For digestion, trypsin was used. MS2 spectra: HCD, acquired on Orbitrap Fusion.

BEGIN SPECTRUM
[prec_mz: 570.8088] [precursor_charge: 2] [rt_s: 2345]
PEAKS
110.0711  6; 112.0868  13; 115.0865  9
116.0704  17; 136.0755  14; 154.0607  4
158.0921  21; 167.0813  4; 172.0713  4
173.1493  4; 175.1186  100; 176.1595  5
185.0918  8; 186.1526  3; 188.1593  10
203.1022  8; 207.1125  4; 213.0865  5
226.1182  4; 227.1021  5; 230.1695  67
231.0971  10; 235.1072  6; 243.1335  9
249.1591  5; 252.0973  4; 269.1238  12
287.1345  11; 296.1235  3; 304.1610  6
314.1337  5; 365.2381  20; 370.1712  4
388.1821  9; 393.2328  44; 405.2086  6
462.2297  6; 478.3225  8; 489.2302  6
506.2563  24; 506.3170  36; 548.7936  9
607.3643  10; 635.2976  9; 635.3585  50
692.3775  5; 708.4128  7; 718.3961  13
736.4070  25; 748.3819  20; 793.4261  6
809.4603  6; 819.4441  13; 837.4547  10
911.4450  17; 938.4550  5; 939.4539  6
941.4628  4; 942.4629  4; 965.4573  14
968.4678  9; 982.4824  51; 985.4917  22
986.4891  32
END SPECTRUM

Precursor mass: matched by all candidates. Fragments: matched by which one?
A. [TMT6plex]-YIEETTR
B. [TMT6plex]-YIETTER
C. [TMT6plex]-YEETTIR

B, sequence [TMT6plex]-YIETTER. Matched b and y ions per candidate: 7 for A, 11 for B and 3 for C.

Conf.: confident
Fragment matches: 175.1186 = y1, 230.1695 = tag ion, 635.3585 = b3, 393.2328 = b1, 506.3170 = b2, 736.4070 = b4, 506.2563 = y4, 158.0921 = y1-NH3, 365.2381 = a1, 748.3819 = y6, 136.0755 = imm Y, 718.3961 = b4-H2O, 112.0868 = imm R-NH3, 819.4441 = b5-H2O, 287.1345 = y2-NH3, 607.3643 = a3, 837.4547 = b5, 231.0971 = internal ET, 388.1821 = y3-NH3, 243.1335 = internal IE, 635.2976 = y5, 478.3225 = a2, 185.0918 = internal TT-H2O, 203.1022 = internal TT, 708.4128 = a4, 809.4603 = a5, 304.1610 = y2, 405.2086 = y3, 489.2302 = y4-NH3, 213.0865 = internal ET-H2O